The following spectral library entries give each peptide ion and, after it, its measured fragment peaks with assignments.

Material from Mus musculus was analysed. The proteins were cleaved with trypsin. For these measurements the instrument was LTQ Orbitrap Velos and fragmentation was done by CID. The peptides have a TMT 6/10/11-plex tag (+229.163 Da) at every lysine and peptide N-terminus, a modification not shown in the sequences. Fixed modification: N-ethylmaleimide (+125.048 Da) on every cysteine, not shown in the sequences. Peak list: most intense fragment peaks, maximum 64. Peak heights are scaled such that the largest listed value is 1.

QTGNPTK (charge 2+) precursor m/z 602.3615
mz:230.181 int:0.30, mz:247.188 int:0.04, mz:301.300 int:0.05, mz:330.248 int:0.13,
mz:358.265 int:0.32 [y1-H2O], mz:375.277 int:0.08, mz:376.270 int:0.33 [y1], mz:415.143 int:0.04,
mz:459.269 int:0.18 [b2], mz:477.335 int:0.08 [y2], mz:513.307 int:0.04, mz:516.266 int:0.13,
mz:523.846 int:0.06, mz:525.209 int:0.06, mz:533.198 int:0.05, mz:542.327 int:0.05,
mz:556.373 int:0.08 [y3-H2O], mz:557.325 int:0.05 [y3-NH3], mz:558.384 int:0.09, mz:559.281 int:0.03,
mz:562.608 int:0.03, mz:566.172 int:0.05, mz:567.265 int:0.05, mz:569.244 int:0.05,
mz:570.453 int:0.09, mz:571.556 int:0.17, mz:572.464 int:0.05, mz:573.337 int:0.04,
mz:574.364 int:0.83 [y3], mz:575.355 int:0.06, mz:577.175 int:0.03, mz:578.927 int:0.04,
mz:579.632 int:0.18, mz:580.433 int:0.63, mz:584.244 int:0.25, mz:585.288 int:0.36,
mz:586.357 int:0.11, mz:587.202 int:0.13, mz:587.987 int:0.08, mz:590.134 int:0.15,
mz:593.661 int:1.00, mz:596.391 int:0.05, mz:630.350 int:0.76 [b4], mz:631.380 int:0.06,
mz:671.499 int:0.05, mz:688.413 int:0.14 [y4], mz:727.294 int:0.04, mz:745.436 int:0.32 [y5],
mz:784.424 int:0.04, mz:800.427 int:0.04, mz:828.485 int:0.17 [y6-H2O], mz:845.515 int:0.04,
mz:846.462 int:0.78 [y6], mz:847.451 int:0.07 [y6 M+1], mz:956.420 int:0.04, mz:957.426 int:0.05,
mz:974.483 int:0.16, mz:1029.472 int:0.05, mz:1031.652 int:0.06, mz:1045.552 int:0.22,
mz:1046.530 int:0.52, mz:1047.547 int:0.31, mz:1048.550 int:0.35, mz:1049.570 int:0.49
Probability correct: 99%